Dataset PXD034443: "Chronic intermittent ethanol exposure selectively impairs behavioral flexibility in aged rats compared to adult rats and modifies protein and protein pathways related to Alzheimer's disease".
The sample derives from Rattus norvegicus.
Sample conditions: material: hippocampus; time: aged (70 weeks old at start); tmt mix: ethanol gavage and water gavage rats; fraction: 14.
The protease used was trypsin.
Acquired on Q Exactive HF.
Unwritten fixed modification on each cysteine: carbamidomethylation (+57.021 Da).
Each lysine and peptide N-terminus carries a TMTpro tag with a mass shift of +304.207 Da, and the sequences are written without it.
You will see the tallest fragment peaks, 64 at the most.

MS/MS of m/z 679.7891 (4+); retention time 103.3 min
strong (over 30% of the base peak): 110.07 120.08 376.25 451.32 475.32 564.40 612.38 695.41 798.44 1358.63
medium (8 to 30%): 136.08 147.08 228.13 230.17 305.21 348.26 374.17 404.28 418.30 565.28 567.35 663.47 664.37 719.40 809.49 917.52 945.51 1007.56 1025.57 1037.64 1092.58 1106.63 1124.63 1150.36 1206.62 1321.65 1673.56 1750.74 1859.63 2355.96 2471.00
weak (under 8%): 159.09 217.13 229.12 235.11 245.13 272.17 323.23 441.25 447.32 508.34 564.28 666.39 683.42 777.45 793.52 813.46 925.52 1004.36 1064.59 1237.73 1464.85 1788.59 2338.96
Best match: AVHADFFNDFEDLFDDDDVQ + a calcium ion in place of two protons (+37.947 Da) (site open) (prob. 0.90)
Observed mass: 2715.127 Da
What each peak is: 110.07 = immonium H, 120.08 = immonium F, 147.08 = y1, 228.13 = y2-H2O, 229.12 = y2-NH3, 305.21 = intact tag, 348.26 = a1, 376.25 = b1, 447.32 = a2, 475.32 = b2, 612.38 = b3, 683.42 = b4, 798.44 = b5, 917.52 = a6, 945.51 = b6, 1004.36 = y8, 1064.59 = a7, 1092.58 = b7, 1206.62 = b8, 1321.65 = b9, 2338.96 = b17-NH3, 2355.96 = b17, 2471.00 = b18